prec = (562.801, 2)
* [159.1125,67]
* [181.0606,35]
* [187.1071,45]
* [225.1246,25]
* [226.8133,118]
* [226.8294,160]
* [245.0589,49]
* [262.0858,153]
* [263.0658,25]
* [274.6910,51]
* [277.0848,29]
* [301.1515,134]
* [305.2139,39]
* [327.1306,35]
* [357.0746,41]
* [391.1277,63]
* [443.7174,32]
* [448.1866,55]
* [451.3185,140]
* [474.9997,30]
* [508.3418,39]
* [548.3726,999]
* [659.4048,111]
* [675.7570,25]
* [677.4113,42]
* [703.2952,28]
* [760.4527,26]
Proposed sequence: SVNM[Oxidation]EPK[TMTpro] (0.99)
Molecular formula: C41[13C]7H82N10[15N]2O16S
Calculated mass: 1123.5868 Da
Intensity explained: 73%
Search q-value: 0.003
Neutral mass: 1123.587 Da
Order not shown by the fragments: S1-V2
Peak identities: 451.3185 [y1]; 548.3726 [y2]; 677.4113 [y3]; 187.1071 [b2]; 301.1515 [b3]; 448.1866 [b4]; 659.4048 [y3-H2O]; 760.4527 [y4-CH4SO]; 159.1125 [a2]; 262.0858 [internal NM[Oxidation]]; 277.0848 [internal M[Oxidation]E]; 391.1277 [internal NM[Oxidation]E]; 305.2139 [whole tag]

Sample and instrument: Digestion was done with trypsin. Spectra were acquired on Orbitrap Fusion Lumos.